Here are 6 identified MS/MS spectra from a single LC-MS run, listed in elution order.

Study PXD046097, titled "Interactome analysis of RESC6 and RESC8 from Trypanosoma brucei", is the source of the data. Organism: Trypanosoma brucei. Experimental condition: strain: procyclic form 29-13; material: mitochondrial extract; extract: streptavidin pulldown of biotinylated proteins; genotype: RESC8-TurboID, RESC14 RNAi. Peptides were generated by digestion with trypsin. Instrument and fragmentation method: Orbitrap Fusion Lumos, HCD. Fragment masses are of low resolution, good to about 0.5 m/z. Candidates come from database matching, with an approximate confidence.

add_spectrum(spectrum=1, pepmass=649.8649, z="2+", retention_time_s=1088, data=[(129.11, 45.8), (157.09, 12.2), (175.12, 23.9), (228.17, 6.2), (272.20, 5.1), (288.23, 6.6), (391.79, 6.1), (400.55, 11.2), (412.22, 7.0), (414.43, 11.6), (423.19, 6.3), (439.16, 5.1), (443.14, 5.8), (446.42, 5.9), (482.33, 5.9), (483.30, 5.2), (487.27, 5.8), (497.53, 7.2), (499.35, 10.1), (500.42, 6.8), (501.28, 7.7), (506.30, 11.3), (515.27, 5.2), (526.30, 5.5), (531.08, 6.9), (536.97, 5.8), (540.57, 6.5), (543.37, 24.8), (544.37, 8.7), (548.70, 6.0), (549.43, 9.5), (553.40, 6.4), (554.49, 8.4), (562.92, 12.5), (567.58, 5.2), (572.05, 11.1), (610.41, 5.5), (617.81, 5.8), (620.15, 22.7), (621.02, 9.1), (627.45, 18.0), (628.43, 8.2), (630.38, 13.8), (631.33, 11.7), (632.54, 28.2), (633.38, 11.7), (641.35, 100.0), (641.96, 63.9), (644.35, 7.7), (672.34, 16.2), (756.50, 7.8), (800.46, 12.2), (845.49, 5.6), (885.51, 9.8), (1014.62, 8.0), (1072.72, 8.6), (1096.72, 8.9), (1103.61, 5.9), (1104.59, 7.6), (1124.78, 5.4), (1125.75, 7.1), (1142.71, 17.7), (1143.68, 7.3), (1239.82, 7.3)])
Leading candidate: RKEEEKPNIR
Reliability: very strong, 99%
Mods: none | Error: +3.8 ppm | Explained intensity: 40% | Protein match: Kinesin-like protein (Tb08.26A17.630, Q57XC6) | Stretches of unproven order: P7-N8
Interpreted peaks: 129.11 -> a1; 543.37 -> b4; 175.12 -> y1; 627.45 -> y5; 1142.71 -> y9; 672.34 -> b5; 562.92 -> b9^2 or y9-H2O^2; 157.09 -> y1-H2O; 800.46 -> b6; 414.43 -> b3; 506.30 -> b8^2; 572.05 -> y9^2; 499.35 -> y4; 885.51 -> y7; 544.37 -> b4 iso1; 628.43 -> y5 iso1; 1014.62 -> y8; 756.50 -> y6; 644.35 -> a5; 1143.68 -> y9 iso1; 288.23 -> y2; 482.33 -> y4-NH3; 526.30 -> b4-NH3; 610.41 -> y5-NH3; 515.27 -> a4

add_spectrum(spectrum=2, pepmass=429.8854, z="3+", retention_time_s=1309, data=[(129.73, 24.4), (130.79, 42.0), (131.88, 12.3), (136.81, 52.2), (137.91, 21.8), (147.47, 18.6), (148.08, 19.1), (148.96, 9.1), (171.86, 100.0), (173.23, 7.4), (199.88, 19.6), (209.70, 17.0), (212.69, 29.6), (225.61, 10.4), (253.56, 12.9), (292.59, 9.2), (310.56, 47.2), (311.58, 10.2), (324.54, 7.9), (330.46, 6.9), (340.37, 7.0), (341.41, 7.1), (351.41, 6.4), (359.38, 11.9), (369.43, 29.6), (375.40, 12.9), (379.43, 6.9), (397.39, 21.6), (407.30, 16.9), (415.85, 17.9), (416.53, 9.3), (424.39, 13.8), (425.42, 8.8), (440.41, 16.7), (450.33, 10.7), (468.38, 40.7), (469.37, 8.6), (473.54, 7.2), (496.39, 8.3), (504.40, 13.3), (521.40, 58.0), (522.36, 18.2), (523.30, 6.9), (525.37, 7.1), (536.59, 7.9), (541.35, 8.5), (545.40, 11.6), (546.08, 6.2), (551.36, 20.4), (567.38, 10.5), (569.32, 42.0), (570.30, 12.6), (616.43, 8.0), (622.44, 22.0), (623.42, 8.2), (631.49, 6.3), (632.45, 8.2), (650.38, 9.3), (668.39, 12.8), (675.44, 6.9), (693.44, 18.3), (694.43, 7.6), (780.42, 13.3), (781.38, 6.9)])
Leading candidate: VVGSDHATPNYK
Reliability: very strong, 99%
Mods: none | Error: +6.9 ppm | Explained intensity: 19% | Protein match: Acetyl-CoA carboxylase, putative (Tb08.10K10.720, Q57YR7) | Stretches of unproven order: G3-S4, N10-K12
Interpreted peaks: 521.40 -> y4; 622.44 -> y5; 693.44 -> y6; 522.36 -> y4 iso1; 415.85 -> y7^2; 424.39 -> y3; 504.40 -> y4-NH3; 545.40 -> y10^2; 623.42 -> y5 iso1; 694.43 -> y6 iso1; 473.54 -> y8^2; 675.44 -> y6-H2O

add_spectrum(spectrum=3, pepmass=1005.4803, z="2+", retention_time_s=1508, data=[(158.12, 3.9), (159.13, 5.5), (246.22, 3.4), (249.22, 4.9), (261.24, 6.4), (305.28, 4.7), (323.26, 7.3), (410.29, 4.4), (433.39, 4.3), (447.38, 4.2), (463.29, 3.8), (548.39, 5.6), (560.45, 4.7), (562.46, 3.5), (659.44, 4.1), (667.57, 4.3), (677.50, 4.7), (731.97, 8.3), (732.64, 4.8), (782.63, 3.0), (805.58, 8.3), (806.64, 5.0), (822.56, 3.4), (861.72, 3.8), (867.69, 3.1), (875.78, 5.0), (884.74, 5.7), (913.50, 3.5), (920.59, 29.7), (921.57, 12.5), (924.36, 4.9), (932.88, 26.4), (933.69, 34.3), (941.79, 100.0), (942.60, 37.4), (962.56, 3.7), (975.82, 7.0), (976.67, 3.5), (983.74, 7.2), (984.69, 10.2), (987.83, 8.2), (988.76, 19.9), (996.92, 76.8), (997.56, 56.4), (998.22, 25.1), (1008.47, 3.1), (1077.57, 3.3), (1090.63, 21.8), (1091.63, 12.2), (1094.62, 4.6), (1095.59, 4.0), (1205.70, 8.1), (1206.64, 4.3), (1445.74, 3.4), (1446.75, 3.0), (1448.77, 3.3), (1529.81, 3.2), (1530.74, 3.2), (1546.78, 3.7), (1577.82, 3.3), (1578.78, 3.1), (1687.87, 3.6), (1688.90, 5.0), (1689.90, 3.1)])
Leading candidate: YIRENEDRQEETWNK
Reliability: very strong, 99%
Mods: none | Error: +11.0 ppm | Explained intensity: 40% | Protein match: 73 kDa paraflagellar rod protein (PFRC, Q26789) | Stretches of unproven order: Y1-I2, N5-E6, R8-E10
Interpreted peaks: 996.92 -> parent-H2O^2; 920.59 -> b7; 932.88 -> b14^2; 1090.63 -> y8; 921.57 -> b7 iso1; 1091.63 -> y8 iso1; 805.58 -> b6; 731.97 -> b11^2; 1205.70 -> y9; 261.24 -> y2; 548.39 -> y4; 159.13 -> imm. W; 806.64 -> b6 iso1; 249.22 -> a2; 677.50 -> y5; 1206.64 -> y9 iso1; 433.39 -> b3; 447.38 -> y3; 1546.78 -> b12-NH3; 562.46 -> b4; 1445.74 -> b11-NH3; 1448.77 -> y11; 1577.82 -> y12; 1578.78 -> y12 iso1; 867.69 -> y13^2; 1446.75 -> b11-NH3 iso1

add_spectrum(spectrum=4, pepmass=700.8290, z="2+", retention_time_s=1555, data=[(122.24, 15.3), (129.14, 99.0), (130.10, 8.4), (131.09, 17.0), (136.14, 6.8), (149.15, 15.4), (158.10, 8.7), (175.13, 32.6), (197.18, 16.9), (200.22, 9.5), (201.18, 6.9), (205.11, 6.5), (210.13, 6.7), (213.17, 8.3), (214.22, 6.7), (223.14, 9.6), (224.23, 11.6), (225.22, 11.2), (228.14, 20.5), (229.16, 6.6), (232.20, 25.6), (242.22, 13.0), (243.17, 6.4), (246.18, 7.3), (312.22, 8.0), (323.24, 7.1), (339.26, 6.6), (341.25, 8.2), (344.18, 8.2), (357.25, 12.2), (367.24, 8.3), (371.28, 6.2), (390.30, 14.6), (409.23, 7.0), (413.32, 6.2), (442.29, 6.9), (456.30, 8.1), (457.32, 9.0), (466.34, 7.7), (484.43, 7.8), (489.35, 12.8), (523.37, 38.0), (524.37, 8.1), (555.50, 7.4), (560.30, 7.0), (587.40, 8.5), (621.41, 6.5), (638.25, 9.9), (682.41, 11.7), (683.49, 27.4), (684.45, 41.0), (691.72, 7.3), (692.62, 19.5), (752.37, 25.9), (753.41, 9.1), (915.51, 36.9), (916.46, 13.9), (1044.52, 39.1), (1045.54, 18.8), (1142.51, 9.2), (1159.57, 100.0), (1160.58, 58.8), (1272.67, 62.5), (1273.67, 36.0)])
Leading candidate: KLDEYNDNYAR
Reliability: very strong, 99%
Mods: none | Error: +4.7 ppm | Explained intensity: 53% | Protein match: Dynein heavy chain, putative (Tb11.02.0760, Q386I6) | Stretches of unproven order: none
Interpreted peaks: 1159.57 -> y9; 1272.67 -> y10; 1160.58 -> y9 iso1; 1044.52 -> y8; 523.37 -> y4; 915.51 -> y7; 1273.67 -> y10 iso1; 175.13 -> y1; 752.37 -> y6; 228.14 -> y2-H2O; 1045.54 -> y8 iso1; 916.46 -> y7 iso1; 242.22 -> b2; 357.25 -> b3; 224.23 -> b2-H2O; 638.25 -> y5; 1142.51 -> y9-NH3; 753.41 -> y6 iso1; 158.10 -> y1-NH3; 524.37 -> y4 iso1; 246.18 -> y2; 409.23 -> y3; 136.14 -> imm. Y; 339.26 -> b3-H2O

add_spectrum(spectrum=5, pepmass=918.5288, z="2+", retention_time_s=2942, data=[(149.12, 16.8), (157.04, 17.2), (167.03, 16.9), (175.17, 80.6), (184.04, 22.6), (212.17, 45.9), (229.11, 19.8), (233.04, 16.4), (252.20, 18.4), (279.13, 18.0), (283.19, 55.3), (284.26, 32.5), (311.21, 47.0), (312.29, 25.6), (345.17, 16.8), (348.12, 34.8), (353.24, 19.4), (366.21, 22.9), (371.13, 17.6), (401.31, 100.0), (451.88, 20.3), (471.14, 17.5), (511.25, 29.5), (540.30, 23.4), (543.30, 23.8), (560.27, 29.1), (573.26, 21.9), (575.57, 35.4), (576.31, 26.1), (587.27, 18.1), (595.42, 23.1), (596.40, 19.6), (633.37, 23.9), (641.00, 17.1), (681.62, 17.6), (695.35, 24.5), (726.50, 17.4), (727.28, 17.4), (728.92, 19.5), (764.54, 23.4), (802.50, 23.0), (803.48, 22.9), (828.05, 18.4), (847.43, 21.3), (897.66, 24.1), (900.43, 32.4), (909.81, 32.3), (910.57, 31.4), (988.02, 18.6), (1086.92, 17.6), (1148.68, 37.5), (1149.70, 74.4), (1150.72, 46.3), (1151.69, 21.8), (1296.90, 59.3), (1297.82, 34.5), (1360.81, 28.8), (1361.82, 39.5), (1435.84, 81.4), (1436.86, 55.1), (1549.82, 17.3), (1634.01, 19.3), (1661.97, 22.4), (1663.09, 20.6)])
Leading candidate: GIVNRPLNQTNIDILR
Reliability: strong, 90%
Mods: none | Error: +2.9 ppm | Explained intensity: 34% | Protein match: Uncharacterized protein (Tb04.3I12.240, Q583F4) | Stretches of unproven order: G1-R5, P6-D13
Interpreted peaks: 401.31 -> y3; 1435.84 -> b13; 175.17 -> y1; 1296.90 -> y11; 1436.86 -> b13 iso1; 1297.82 -> y11 iso1; 909.81 -> parent-H2O^2; 540.30 -> b5; 366.21 -> b4-H2O; 1661.97 -> b15; 847.43 -> b8-NH3; 1663.09 -> b15 iso1; 1634.01 -> a15; 252.20 -> b3-H2O; 726.50 -> y6-NH3; 1549.82 -> y13-NH3; 157.04 -> y1-H2O

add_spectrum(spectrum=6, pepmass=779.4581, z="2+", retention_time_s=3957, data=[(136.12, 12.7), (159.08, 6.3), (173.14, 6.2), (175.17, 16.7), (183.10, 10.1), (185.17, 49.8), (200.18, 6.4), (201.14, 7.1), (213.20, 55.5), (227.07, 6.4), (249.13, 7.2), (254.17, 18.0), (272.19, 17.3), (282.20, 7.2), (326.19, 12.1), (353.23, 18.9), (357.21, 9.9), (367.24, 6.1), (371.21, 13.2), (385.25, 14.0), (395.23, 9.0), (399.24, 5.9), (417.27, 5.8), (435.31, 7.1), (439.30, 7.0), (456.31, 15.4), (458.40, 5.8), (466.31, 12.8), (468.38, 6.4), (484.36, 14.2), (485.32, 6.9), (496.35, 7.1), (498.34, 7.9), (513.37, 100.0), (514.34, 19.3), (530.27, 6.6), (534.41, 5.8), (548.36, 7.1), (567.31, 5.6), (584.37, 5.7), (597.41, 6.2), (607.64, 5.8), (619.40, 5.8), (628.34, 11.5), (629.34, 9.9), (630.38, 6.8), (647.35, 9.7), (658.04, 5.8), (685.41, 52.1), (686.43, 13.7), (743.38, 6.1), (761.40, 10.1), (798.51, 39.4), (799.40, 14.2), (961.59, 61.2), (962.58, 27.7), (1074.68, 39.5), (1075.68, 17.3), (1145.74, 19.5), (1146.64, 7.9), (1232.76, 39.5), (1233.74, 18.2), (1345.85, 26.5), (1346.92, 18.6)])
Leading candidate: IVLSALYIGDGPLAR
Reliability: very strong, 99%
Mods: none | Error: +5.8 ppm | Explained intensity: 73% | Protein match: CDP-diacylglycerol--glycerol-3-phosphate 3-phosphatidyltransferase (Tb08.26N11.70, Q582B0) | Stretches of unproven order: I1-V2, P12-A14
Interpreted peaks: 513.37 -> y5; 961.59 -> y9; 213.20 -> b2; 685.41 -> y7; 185.17 -> a2; 1074.68 -> y10; 1232.76 -> y12; 798.51 -> y8; 962.58 -> y9 iso1; 1345.85 -> y13; 1145.74 -> y11; 514.34 -> y5 iso1; 1346.92 -> y13 iso1; 1233.74 -> y12 iso1; 1075.68 -> y10 iso1; 175.17 -> y1; 456.31 -> y4; 484.36 -> b5; 799.40 -> y8 iso1; 385.25 -> a4; 686.43 -> y7 iso1; 466.31 -> b5-H2O; 136.12 -> imm. Y; 326.19 -> b3; 628.34 -> y6; 395.23 -> b4-H2O; 1146.64 -> y11 iso1; 496.35 -> y5-NH3; 439.30 -> y4-NH3; 597.41 -> b6